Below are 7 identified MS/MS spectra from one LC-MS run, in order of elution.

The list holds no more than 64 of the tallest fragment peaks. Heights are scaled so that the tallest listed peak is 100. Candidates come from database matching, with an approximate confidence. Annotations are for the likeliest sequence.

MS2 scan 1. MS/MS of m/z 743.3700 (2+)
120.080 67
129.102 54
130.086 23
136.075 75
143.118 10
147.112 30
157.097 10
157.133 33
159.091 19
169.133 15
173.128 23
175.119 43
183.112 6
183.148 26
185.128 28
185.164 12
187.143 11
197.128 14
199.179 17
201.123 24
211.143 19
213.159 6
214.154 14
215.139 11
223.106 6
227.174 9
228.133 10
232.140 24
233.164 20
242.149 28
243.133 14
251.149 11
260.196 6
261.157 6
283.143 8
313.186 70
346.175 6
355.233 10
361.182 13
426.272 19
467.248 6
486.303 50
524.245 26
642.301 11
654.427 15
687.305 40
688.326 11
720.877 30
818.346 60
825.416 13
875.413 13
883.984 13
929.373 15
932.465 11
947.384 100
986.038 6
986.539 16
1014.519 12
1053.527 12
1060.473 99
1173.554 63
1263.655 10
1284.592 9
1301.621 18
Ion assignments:
Y immonium	136.075
a2	157.133
y1	175.119
b2	185.128
internal-LL-CO	199.179
internal-LQ-CO	214.154
internal-LQ(deam)-CO	215.139
internal-LL	227.174
y2	232.140
internal-LQ	242.149
internal-LQ(deam)	243.133
b3	313.186
internal-LQL	355.233
y3	361.182
b4	426.272
y4	524.245
y10-H2O++	642.301
y5	687.305
y6	818.346
y7-H2O	929.373
y7	947.384
y8	1060.473
y9	1173.554
y10-NH3	1284.592
y10	1301.621
Best hit: ALQLLQ(deam)MYYEGR (prob. 99%)
Order taken from the database: A1-L2

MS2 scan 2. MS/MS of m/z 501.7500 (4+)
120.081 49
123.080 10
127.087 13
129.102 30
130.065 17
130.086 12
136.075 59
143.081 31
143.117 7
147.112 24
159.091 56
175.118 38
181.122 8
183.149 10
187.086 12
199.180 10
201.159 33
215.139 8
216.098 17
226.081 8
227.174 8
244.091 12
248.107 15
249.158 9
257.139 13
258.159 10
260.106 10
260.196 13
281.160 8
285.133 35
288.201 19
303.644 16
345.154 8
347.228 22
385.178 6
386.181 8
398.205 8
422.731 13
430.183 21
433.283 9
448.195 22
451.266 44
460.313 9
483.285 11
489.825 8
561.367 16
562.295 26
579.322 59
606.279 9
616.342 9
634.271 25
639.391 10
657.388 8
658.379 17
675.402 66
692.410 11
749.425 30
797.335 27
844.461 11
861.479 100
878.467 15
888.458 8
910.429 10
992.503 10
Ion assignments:
F immonium	120.081
Y immonium	136.075
W immonium	159.091
y1	175.118
internal-LT	215.139
internal-TN	216.098
internal-NE-H2O	226.081
internal-NE	244.091
a2	257.139
b2	285.133
y2	288.201
b3-H2O	430.183
b3	448.195
y3	451.266
y4-NH3	562.295
y4	579.322
a4	606.279
b4	634.271
y5	692.410
y6	749.425
b5	797.335
y7	878.467
b6	910.429
y8	992.503
Best hit: HFYWYLTNEGIQYLR isolated at M+1 (prob. 90%)
Order taken from the database: H1-F2

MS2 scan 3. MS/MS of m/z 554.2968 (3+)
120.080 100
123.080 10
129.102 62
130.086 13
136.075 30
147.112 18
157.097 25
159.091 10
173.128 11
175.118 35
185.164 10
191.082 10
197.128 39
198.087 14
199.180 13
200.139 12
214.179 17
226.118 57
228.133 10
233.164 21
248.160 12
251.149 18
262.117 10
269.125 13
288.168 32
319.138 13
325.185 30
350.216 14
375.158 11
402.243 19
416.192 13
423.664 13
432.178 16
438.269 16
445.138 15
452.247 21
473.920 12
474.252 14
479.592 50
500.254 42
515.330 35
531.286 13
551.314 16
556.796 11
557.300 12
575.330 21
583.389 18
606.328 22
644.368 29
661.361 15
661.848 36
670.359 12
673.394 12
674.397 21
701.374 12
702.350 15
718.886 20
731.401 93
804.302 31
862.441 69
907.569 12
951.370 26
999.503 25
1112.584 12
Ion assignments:
y1	175.118
a2	197.128
internal-PQV	325.185
internal-VLH	350.216
y3	402.243
internal-LPQV	438.269
y12+++	479.592
y8++	500.254
y4	515.330
b5-H2O	531.286
y9++	556.796
y9++ M+1	557.300
internal-PQVLH	575.330
y10++	606.328
y5	644.368
y11-NH3++	661.848
y11++	670.359
y12++	718.886
y6	731.401
y7	862.441
y8	999.503
y9	1112.584
Best hit: (pyro)-QLPQVLHMSELLNR (prob. 99%)
Order taken from the database: Q1-L2, L12-N13

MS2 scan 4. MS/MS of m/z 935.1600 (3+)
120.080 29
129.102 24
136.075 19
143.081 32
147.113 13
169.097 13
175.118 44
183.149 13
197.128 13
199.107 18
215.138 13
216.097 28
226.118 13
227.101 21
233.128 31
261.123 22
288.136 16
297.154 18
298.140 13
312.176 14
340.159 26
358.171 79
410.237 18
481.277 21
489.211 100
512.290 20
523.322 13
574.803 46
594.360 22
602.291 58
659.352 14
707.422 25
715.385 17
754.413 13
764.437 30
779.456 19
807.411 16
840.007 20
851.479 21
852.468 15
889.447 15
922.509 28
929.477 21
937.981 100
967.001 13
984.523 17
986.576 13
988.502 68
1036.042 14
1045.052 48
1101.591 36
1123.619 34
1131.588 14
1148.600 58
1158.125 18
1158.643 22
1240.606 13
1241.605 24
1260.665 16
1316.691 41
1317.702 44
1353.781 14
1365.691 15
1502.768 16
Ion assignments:
F immonium	120.080
b1	143.081
y1	175.118
internal-LT-H2O	197.128
internal-TP	199.107
internal-LT	215.138
internal-SQ	216.097
y2	312.176
b3-H2O	340.159
b3	358.171
b4	489.211
y4	512.290
b5	602.291
y12++	659.352
b6	715.385
y6	754.413
y15-NH3++	807.411
y16++	889.447
p-NH3+++	929.477
y17++	937.981
y18++	988.502
y19-H2O++	1036.042
y19++	1045.052
y20++	1101.591
y10	1123.619
y21++	1158.125
y11	1260.665
y12	1317.702
y14	1502.768
Best hit: (carb)-VSQMLILTPFQGQGHGAQLLETVHR (prob. 99%)
Order taken from the database: S2-Q3, F10-Q11, G12-Q13, G16-L19, L20-E21, T22-V23
Apparently also in the isolation window: LPQALAPLPPRLPELAPTAPLPYPAPEASGPPAVAPR, charge 4, m/z 934.02; its peaks: b4 410.237, b5 523.322, b6 594.360, y8 764.437, y10 922.509, y12 1148.600, y14 1316.691

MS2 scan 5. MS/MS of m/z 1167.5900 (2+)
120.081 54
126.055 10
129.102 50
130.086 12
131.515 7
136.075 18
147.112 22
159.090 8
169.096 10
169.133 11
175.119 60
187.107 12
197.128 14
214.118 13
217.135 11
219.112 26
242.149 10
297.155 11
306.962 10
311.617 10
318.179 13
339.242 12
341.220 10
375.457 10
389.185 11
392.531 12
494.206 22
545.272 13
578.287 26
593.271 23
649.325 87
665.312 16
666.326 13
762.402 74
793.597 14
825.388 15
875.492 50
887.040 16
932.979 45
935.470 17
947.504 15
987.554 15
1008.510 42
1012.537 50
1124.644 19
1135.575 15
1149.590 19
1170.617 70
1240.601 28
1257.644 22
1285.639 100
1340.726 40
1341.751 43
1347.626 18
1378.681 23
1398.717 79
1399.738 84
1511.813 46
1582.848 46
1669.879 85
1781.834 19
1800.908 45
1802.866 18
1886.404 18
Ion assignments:
F immonium	120.081
internal-VS-H2O	169.096
y1	175.119
internal-VS	187.107
b2	219.112
b3	318.179
y5	578.287
y6	649.325
y7	762.402
y8	875.492
b9	935.470
y19++	1008.510
y11	1170.617
y12	1285.639
y13	1398.717
y14	1511.813
y15	1582.848
y16	1669.879
y17	1800.908
Best hit: FAVSQMSALLDSAHLLASSTQR isolated at M+1 (prob. 90%)
Order taken from the database: F1-A2, S4-Q5, S12-H14, S18-Q21

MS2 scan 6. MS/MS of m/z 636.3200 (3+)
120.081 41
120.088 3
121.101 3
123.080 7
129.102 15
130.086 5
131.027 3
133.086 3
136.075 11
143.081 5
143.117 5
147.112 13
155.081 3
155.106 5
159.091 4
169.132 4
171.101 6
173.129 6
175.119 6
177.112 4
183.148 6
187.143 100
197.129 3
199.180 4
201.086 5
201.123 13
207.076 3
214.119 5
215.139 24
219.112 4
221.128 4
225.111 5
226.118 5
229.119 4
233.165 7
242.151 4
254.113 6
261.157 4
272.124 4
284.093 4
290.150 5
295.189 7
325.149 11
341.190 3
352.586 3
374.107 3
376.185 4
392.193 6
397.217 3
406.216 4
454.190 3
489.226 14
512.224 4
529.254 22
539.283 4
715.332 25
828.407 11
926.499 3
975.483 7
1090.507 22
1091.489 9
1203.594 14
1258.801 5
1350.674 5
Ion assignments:
F immonium	120.081
y1-H2O	129.102
y1-NH3	130.086
internal-AA	143.081
y1	147.112
W immonium	159.091
a2	187.143
b2-H2O	197.129
internal-Q(deam)A	201.086
internal-LD-CO	201.123
internal-AAA	214.119
b2	215.139
internal-AF	219.112
internal-LD	229.119
internal-FL-CO	233.165
internal-FL	261.157
internal-Q(deam)AA	272.124
internal-AAF	290.150
internal-FLD	376.185
y3	392.193
y4-NH3	512.224
y4	529.254
b6-H2O	539.283
y5	715.332
y6	828.407
y7	975.483
y8	1090.507
y9	1203.594
y10	1350.674
Best hit: TLQ(deam)AAAFLDFLWHNMK (prob. 95%)
Order taken from the database: T1-L2, Q3-A6, N14-M15

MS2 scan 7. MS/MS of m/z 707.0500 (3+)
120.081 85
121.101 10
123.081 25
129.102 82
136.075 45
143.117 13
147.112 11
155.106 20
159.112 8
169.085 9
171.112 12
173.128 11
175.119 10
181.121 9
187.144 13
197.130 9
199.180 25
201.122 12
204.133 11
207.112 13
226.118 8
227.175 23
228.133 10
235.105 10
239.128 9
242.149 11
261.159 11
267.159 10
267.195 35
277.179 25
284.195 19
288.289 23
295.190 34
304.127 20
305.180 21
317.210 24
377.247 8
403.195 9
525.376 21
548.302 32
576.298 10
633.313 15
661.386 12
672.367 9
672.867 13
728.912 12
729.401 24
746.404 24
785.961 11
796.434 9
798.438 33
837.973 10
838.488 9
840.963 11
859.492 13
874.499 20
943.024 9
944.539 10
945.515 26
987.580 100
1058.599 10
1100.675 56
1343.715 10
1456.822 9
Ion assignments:
F immonium	120.081
y1-H2O	129.102
y1	147.112
y2	204.133
a2	207.112
b2	235.105
internal-LLG	284.195
b3-H2O	304.127
y3	305.180
b4-H2O	403.195
y6	548.302
y7	661.386
y13++	672.367
y13++ M+1	672.867
y14++	728.912
y8	798.438
y16-H2O++	840.963
y18++	943.024
y9	945.515
y10	1058.599
y13	1343.715
y14	1456.822
Best hit: FSSVQ(deam)LLGDLLFHISGVTGK (prob. 98%)
Order taken from the database: F1-S2, S3-L6, G8-L10, S15-V17

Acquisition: The specimen is from Homo sapiens. Sample details: run type: fraction series; strain: HEK293; material: cells; dose: 1 mg peptide; fraction: 04. Digestion enzyme: trypsin. Precursors were fragmented using HCD.